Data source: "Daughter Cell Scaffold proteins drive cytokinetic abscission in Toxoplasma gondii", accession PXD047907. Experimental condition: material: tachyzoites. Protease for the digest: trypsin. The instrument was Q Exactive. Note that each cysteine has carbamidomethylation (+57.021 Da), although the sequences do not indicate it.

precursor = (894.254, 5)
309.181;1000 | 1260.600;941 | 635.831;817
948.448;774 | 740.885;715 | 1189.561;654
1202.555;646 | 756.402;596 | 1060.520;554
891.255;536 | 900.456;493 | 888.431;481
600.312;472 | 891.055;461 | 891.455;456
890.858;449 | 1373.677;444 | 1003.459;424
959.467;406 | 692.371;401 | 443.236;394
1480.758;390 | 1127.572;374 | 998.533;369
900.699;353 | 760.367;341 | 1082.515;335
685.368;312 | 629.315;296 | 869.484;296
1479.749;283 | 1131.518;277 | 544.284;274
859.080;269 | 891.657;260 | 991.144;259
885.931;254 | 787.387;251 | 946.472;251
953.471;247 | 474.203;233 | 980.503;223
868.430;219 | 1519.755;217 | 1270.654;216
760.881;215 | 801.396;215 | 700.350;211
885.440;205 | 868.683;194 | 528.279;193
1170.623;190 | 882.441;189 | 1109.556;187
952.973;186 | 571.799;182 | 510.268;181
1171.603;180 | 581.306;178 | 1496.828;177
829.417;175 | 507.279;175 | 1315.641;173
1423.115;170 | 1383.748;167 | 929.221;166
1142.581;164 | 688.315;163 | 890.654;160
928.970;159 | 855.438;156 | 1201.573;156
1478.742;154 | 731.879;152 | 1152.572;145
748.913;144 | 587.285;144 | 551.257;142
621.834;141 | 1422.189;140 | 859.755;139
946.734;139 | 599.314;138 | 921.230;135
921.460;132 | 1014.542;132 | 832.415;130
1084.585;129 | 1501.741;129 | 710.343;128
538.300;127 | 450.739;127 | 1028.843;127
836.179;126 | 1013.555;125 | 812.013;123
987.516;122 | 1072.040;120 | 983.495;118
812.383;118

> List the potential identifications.
1. ALNDHHVLLEGALLKPNMVTHGSDCPKPASHEEIAFYTVR (firm)

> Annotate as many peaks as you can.
538.300 is y4 | 685.368 is y5 | 756.402 is y6 | 869.484 is y7 | 998.533 is y8 | 1127.572 is y9 | 1519.755 is y13 | 952.973 is y16^2 | 1082.515 is y19^2 | 1201.573 is y21^2 | 1422.189 is y25^2 | 948.448 is y25^3 | 991.144 is y26^3 | 1028.843 is y27^3 | 551.257 is b5 | 688.315 is b6 | 787.387 is b7 | 900.456 is b8 | 450.739 is b8^2 | 1013.555 is b9 | 507.279 is b9^2 | 1142.581 is b10 | 571.799 is b10^2 | 600.312 is b11^2 | 1270.654 is b12 | 635.831 is b12^2 | 1383.748 is b13 | 692.371 is b13^2 | 1496.828 is b14 | 748.913 is b14^2 | 983.495 is b27^3 | 1109.556 is y9-H2O | 1501.741 is y13-H2O | 890.654 is prec-H2O^5 | 890.858 is prec-NH3^5 | 891.055 is prec-NH3^5+i | 891.255 is prec-NH3^5+2i | 891.455 is prec-NH3^5+3i | 953.471 is y16^2+i

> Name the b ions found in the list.
b5, b6, b7, b8, b9, b10, b11, b12, b13, b14 and b27.

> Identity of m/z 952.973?
Peak at m/z 952.973, assigned y16^2: the last 16 residues (CPKPASHEEIAFYTVR), charge 2+.

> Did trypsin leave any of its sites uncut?
None were missed.

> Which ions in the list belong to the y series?
y4, y5, y6, y7, y8, y9, y13, y16, y19, y21, y25, y26 and y27.